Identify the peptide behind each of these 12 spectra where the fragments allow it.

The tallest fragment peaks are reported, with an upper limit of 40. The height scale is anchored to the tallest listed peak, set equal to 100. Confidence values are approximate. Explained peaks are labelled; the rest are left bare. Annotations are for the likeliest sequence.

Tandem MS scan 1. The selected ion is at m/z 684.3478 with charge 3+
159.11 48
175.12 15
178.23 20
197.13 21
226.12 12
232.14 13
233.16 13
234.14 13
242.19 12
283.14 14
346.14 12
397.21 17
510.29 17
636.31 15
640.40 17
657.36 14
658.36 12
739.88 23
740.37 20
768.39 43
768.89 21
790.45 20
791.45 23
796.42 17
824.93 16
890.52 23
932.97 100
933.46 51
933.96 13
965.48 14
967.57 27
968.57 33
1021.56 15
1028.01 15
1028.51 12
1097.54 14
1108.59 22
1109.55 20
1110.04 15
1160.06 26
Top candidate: unidentified

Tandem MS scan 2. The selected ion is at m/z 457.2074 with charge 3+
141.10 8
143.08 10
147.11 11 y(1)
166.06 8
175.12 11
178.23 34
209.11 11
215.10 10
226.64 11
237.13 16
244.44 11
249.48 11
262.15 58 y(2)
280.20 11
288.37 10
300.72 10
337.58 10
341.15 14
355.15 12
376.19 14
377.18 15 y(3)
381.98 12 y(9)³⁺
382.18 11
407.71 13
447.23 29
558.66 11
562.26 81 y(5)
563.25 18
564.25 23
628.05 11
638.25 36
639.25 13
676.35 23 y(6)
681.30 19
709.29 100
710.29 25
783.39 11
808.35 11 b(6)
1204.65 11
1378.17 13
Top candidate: IIS[+79.9663]HYNKGDN[+0.9840]K (very high, 99%)
Modified residues: phosphorylation on S3 and deamidation on N10
Monoisotopic mass: 1368.6075 Da
Mass error: -5.2 ppm

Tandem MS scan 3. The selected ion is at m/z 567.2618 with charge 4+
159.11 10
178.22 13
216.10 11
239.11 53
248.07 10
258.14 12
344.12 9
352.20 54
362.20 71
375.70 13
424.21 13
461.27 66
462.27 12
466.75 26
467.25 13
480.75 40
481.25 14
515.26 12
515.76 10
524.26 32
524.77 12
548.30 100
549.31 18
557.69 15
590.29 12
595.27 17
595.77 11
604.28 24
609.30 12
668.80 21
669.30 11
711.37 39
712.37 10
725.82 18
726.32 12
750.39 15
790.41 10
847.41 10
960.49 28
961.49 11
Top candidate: unidentified

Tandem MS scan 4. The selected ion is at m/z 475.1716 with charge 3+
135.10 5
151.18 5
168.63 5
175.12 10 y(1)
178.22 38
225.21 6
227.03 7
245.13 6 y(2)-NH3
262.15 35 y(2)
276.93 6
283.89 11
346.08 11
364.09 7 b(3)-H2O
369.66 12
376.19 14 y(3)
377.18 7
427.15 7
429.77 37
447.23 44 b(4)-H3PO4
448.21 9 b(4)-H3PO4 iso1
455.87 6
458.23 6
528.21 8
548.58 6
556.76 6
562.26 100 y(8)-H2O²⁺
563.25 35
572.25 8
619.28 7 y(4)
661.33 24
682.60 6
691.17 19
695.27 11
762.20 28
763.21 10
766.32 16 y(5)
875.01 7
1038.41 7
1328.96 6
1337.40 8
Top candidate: DS[+79.9663]VYLM[+15.9949]Y[+79.9663]NSR (high, 90%); or DSVY[+79.9663]LM[+15.9949]Y[+79.9663]NSR (very low, 5%)
Localization is not certain.
Modified residues: phosphorylation on S2, oxidation on M6 and phosphorylation on Y7
Monoisotopic mass: 1422.4928 Da
Mass error: +0.1 ppm

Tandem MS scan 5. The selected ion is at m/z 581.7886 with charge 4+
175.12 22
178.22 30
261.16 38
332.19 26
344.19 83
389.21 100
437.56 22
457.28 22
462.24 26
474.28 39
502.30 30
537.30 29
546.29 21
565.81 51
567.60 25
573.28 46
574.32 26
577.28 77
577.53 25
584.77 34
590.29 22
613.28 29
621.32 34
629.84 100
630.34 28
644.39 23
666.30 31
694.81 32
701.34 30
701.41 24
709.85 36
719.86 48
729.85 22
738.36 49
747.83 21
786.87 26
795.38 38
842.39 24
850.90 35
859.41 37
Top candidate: no confident match

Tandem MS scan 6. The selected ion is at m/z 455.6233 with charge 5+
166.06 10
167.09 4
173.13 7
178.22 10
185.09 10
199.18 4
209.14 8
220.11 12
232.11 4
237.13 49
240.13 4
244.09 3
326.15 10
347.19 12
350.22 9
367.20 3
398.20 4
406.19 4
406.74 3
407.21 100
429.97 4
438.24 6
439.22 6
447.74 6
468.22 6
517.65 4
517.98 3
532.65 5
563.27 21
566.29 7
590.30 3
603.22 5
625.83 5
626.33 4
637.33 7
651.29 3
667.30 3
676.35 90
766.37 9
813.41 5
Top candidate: none found

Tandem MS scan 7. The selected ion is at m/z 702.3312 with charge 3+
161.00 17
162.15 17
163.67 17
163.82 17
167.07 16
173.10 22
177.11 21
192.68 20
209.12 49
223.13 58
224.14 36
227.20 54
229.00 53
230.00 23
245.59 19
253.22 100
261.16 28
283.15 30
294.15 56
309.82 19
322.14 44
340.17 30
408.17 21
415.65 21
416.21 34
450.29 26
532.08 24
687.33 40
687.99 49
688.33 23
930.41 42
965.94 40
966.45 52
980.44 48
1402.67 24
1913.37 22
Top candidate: unassigned

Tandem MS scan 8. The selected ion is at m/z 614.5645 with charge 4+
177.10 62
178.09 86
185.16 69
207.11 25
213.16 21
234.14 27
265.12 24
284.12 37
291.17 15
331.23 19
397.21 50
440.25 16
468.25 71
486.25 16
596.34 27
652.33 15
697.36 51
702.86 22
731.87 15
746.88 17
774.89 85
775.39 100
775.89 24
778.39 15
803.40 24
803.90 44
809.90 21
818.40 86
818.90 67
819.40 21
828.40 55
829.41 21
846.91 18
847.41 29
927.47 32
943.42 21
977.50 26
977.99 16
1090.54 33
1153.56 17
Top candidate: no peptide assigned

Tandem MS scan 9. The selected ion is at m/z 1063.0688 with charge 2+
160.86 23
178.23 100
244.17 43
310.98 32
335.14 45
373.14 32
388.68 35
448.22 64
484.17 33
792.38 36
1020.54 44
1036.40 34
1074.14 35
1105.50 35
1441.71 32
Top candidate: not identified

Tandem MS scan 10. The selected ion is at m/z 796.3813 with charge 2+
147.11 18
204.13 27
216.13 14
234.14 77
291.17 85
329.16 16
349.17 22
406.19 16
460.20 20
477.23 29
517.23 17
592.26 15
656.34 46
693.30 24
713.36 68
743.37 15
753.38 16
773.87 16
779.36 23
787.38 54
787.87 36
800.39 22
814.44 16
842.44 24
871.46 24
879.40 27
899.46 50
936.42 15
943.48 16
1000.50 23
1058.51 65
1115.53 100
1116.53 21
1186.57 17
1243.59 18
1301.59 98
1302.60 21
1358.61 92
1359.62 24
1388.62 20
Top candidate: unassigned

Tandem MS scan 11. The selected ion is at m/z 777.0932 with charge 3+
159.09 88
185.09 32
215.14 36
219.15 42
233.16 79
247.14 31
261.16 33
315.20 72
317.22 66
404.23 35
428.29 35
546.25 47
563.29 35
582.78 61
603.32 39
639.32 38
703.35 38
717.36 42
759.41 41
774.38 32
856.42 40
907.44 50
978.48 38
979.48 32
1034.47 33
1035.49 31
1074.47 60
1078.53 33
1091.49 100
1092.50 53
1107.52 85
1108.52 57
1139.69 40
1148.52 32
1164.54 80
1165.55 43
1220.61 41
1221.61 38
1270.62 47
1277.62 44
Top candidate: unassigned

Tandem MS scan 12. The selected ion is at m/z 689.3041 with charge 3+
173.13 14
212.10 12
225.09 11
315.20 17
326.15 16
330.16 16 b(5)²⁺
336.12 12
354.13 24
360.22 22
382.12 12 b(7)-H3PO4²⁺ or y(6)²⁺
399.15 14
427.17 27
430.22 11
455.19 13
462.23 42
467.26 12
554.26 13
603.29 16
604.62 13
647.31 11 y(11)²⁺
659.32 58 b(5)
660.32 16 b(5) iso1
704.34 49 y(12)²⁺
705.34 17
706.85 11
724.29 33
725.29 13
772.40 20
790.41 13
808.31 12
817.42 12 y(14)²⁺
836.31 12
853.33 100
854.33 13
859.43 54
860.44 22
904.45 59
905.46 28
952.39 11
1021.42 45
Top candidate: NHT[+79.9663]IINSNESNIN[+0.9840]IC[+57.0215]NK (very low, 25%); or NHT[+79.9663]IINSNESNINIC[+57.0215]N[+0.9840]K (very low, 25%); or N[+0.9840]HT[+79.9663]IINSNESNINIC[+57.0215]NK (very low, 20%); or NHT[+79.9663]IINSNESN[+0.9840]INIC[+57.0215]NK (very low, 10%); or none of these (very low, 20%)
Localization is not certain.

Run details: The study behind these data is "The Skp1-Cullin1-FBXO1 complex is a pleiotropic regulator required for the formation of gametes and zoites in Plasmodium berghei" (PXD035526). The sample under study is from Plasmodium berghei anka. MS2 resolution: low (0.5 m/z tolerance).